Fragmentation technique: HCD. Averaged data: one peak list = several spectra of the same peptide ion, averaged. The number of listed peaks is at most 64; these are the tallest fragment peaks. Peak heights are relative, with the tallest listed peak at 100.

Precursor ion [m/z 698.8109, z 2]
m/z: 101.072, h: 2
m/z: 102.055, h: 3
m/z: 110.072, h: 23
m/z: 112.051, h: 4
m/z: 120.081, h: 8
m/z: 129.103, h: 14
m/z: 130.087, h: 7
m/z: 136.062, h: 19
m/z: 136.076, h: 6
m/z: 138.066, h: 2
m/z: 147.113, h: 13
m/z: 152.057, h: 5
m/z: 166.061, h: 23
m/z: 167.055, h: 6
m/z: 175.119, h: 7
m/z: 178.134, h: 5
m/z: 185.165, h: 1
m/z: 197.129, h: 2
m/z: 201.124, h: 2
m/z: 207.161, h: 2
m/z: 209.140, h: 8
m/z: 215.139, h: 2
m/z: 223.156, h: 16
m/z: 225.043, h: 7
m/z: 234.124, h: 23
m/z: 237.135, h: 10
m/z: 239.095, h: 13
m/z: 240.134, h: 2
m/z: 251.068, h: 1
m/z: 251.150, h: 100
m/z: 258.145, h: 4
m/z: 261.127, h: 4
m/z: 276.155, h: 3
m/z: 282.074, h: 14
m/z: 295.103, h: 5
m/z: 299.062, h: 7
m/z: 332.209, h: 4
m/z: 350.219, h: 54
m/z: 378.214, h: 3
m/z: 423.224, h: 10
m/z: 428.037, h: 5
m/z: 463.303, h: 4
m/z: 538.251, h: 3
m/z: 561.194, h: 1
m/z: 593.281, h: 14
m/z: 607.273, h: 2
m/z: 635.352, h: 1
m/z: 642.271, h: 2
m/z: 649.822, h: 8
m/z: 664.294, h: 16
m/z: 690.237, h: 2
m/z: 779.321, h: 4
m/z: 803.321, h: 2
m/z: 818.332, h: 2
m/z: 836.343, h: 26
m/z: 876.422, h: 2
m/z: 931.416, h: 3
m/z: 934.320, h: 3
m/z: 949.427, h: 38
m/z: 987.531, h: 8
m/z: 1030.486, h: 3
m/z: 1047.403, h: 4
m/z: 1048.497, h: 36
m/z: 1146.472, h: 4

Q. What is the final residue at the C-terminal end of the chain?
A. The residue is lysine (K).

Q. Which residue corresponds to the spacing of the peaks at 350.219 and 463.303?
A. Here the gap is 113.084, a match for leucine or isoleucine (L/I) with its residue mass of 113.084.

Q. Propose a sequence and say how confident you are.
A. LHVLGDGS[+79.9663]DFEK
Chance of being right: 0.99

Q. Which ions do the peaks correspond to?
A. 102.055 (E immonium), 110.072 (H immonium), 120.081 (F immonium), 129.103 (y1-H2O), 130.087 (y1-NH3), 147.113 (y1), 209.140 (internal HV-CO), 223.156 (a2), 237.135 (internal HV), 251.150 (b2), 258.145 (y2-H2O), 276.155 (y2), 332.209 (b3-H2O), 350.219 (b3), 423.224 (y3), 463.303 (b4), 538.251 (y4), 593.281 (y11-H3PO4 2+), 607.273 (y5-H3PO4), 635.352 (b6), 642.271 (y11 2+), 649.822 (precursor-H3PO4 2+), 664.294 (y6-H3PO4), 779.321 (y7-H3PO4), 836.343 (y8-H3PO4), 876.422 (b9-H3PO4), 934.320 (y8), 949.427 (y9-H3PO4), 1047.403 (y9), 1048.497 (y10-H3PO4), 1146.472 (y10)

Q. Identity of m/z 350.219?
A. m/z 350.219 corresponds to b3, i.e. the first 3 residues (LHV), charge 1+.

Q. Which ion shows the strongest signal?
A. The ion observed at m/z 251.150 is b2. It represents the first 2 residues (LH), charge 1+.

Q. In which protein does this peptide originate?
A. Lipopolysaccharide 1,6-galactosyltransferase (waaB, P27127), residues 211 to 222.

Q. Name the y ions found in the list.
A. y1, y2, y3, y4, y8, y9, y10 and y11.